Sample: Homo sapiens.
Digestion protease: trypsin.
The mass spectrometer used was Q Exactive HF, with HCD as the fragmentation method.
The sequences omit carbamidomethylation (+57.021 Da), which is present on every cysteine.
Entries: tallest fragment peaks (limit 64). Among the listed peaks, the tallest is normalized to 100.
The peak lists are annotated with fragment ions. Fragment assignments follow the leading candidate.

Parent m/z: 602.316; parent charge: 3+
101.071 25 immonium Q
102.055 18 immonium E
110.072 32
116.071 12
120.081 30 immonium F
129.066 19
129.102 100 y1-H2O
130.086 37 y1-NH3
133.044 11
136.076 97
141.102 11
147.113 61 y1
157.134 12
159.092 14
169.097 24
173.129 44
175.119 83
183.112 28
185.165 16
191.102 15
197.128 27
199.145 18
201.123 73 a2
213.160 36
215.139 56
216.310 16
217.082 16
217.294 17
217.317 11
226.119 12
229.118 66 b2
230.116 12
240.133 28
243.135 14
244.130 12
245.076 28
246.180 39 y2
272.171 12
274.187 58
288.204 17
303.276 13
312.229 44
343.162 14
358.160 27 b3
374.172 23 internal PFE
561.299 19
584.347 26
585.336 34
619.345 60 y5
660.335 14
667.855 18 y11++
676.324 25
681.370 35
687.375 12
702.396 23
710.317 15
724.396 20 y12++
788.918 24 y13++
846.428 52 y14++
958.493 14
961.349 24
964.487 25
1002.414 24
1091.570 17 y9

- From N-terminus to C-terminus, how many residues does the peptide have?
  It contains 15 residues.

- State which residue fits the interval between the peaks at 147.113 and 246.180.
  Delta = 99.067; match: valine (V) (residue mass 99.068).

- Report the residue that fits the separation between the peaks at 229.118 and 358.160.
  They sit 129.042 apart, and that matches glutamate (E) (residue mass 129.043).

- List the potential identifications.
  LN(deam)EIDKESQKPFEVK
ID confidence: 99%

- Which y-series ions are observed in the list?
  y1, y2, y5, y9, y11, y12, y13 and y14.

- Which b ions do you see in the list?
  b2 and b3.

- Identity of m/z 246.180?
  The ion y2 accounts for m/z 246.180: the last 2 residues (VK), charge 1+.